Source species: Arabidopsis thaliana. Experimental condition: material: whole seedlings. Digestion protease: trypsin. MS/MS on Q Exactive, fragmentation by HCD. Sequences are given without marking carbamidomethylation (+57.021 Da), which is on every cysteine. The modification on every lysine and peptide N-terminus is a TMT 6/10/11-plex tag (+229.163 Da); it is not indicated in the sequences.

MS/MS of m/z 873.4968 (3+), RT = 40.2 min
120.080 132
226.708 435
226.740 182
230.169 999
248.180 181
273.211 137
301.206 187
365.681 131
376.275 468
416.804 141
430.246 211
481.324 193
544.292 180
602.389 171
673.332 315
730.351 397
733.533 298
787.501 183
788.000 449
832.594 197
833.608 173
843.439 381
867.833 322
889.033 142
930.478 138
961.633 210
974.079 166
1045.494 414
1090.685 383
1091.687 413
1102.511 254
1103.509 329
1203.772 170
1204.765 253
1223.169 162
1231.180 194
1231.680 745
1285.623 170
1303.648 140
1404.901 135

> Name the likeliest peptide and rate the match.
AENEGLSDGLSLIEEVKK
Posterior probability: 99%

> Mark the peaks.
cleaved tag at 230.169; y1 at 376.275; b8 at 1045.494; y5 13C at 1091.687; b5 at 730.351; y5 at 1090.685; b6 at 843.439; b9 13C at 1103.509; p-NH3+++ at 867.833; b4 at 673.332; y2 at 733.533; b9 at 1102.511; y6 13C at 1204.765; b2 at 430.246; y4 at 961.633; y3 at 832.594; y4++ at 481.324; b1 at 301.206; y10++ at 787.501; b3 at 544.292; y3 13C at 833.608; y6++ at 602.389; y6 at 1203.772; b11-NH3 at 1285.623; y3++ at 416.804; b7 at 930.478; a1 at 273.211

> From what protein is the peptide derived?
Thylakoid lumenal 29 kDa protein, chloroplastic (TL29, P82281), residues 149 to 166 (shared; other genes: 2).

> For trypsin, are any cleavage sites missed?
After K17; 1 in total.

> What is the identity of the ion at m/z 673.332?
mz=673.332; ion=b4; description=the first 4 residues (AENE), charge 1+